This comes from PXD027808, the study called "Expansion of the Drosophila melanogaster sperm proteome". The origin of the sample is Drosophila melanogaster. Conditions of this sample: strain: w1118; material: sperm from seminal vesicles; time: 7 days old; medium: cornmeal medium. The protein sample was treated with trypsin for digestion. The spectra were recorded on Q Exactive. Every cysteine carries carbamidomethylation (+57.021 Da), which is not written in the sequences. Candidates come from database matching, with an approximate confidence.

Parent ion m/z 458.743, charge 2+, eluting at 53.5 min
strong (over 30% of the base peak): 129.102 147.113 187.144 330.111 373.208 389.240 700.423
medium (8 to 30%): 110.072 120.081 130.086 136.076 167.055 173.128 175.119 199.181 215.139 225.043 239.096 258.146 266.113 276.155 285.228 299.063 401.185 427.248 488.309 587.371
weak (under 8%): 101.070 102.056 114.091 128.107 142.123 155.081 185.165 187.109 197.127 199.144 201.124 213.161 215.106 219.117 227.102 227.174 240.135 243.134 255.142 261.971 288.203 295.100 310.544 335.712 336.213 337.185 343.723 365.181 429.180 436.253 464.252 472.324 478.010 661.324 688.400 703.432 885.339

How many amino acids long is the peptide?
8 amino acid residues.

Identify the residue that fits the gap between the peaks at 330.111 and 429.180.
The separation is 99.069, consistent with valine (V) at residue mass 99.068.

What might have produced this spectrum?
[-17.0265]-QAM[+15.9949]VVLEK (confident, 99%)

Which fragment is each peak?
101.070  imm(Q)
102.056  imm(E)
129.102  y1-18
130.086  y1-17
147.113  y1
155.081  a2
258.146  y2-18
266.113  b3-64
276.155  y2
330.111  b3
365.181  b4-64
389.240  y3
401.185  a4
429.180  b4
464.252  b5-64
488.309  y4
587.371  y5

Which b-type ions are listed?
b3 and b4.

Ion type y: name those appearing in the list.
y1, y2, y3, y4 and y5.

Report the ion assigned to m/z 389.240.
The peak at m/z 389.240 belongs to y3, i.e. the last 3 residues (LEK), charge 1+.